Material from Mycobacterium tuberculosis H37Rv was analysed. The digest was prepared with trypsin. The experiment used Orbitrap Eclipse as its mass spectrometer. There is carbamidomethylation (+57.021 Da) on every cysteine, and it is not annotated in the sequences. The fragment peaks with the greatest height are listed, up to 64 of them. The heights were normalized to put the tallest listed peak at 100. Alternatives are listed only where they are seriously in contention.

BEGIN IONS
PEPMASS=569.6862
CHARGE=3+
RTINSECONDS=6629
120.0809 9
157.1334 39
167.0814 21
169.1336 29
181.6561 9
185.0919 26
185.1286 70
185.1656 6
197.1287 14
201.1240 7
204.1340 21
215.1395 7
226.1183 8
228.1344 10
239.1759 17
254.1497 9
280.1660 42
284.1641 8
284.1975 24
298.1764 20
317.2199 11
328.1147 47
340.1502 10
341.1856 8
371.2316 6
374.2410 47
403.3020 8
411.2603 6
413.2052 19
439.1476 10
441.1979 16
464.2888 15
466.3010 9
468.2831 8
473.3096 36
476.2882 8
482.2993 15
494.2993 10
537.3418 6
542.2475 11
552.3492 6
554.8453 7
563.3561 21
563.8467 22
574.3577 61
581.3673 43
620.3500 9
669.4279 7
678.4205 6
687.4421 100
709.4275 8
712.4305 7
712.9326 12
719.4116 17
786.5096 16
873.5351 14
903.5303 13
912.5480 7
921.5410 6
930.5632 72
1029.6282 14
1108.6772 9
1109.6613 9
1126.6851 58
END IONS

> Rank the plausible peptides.
LAVPSLPVGSVLTVGLGK, 0.99

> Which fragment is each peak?
y7 (687.44) | y10 (930.56) | b2 (185.13) | y6 (574.36) | y12 (1126.69) | y4 (374.24) | b6 (581.37) | internal PSL-18 (280.17) | a2 (157.13) | y5 (473.31) | internal VP-28 (169.13) | internal PS (185.09) | b3 (284.20) | y12^2 (563.85) | y2 (204.13) | internal PS-18 (167.08) | b6-18 (563.36) | internal PSL (298.18) | y8 (786.51) | internal VP (197.13) | y11 (1029.63) | y9 (873.54) | b10-18 (903.53) | y3 (317.22) | internal PSLPV (494.30) | internal GLG (228.13) | y12-18 (1108.68) | internal PVG (254.15) | y12-17 (1109.66) | b5 (468.28) | internal PVGS (341.19) | y12-18^2 (554.85) | y7-18 (669.43) | y10-18 (912.55) | y15^2 (712.43) | internal LT (215.14) | internal SL (201.12) | b7 (678.42) | internal LTVG (371.23) | b10 (921.54)

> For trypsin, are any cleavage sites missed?
No site was missed.